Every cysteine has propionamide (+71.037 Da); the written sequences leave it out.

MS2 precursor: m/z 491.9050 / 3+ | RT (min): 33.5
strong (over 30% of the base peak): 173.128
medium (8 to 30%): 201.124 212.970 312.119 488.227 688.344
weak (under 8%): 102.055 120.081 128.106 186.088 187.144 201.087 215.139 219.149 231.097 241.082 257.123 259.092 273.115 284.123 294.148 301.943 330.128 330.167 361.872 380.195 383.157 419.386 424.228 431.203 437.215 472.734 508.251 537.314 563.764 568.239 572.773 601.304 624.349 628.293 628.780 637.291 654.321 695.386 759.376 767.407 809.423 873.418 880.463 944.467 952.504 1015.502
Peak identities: imm. E 102.055 | a2 173.128 | int. AN 186.088 | int. EA 201.087 | b2 201.124 | int. EE-CO 231.097 | int. EE-H2O 241.082 | int. AAN 257.123 | int. EE 259.092 | y2 294.148 | int. EEA-H2O 312.119 | int. EEA 330.128 | b3 330.167 | y7^2 380.195 | y4-CH4SO 424.228 | y3 431.203 | y8^2 437.215 | y9^2 472.734 | y4 488.227 | y10^2 508.251 | y5-CH4SO 537.314 | y11-H2O^2 563.764 | y11^2 572.773 | y5 601.304 | y6-CH4SO 624.349 | y12-H2O^2 628.293 | y12-NH3^2 628.780 | y12^2 637.291 | y6 688.344 | y7-CH4SO 695.386 | y7 759.376 | y8-CH4SO 809.423 | y8 873.418 | y9-CH4SO 880.463 | y9 944.467 | y10 1015.502
Matches:
1) SLEEAANASLGHM(+15.99)K: almost certain
Modified residues: oxidation on M13
Precursor mass error: +0.2 ppm
Share of listed intensity explained: 83%
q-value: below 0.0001
Taxon: Bos taurus
Neutral mass: 1472.693 Da
Stretches of unproven order: S1-L2, M13-K14

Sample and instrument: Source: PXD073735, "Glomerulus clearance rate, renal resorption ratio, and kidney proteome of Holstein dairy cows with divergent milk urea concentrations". Sample from Bos taurus. Digestion of the proteins employed trypsin. Data acquired on Q Exactive HF.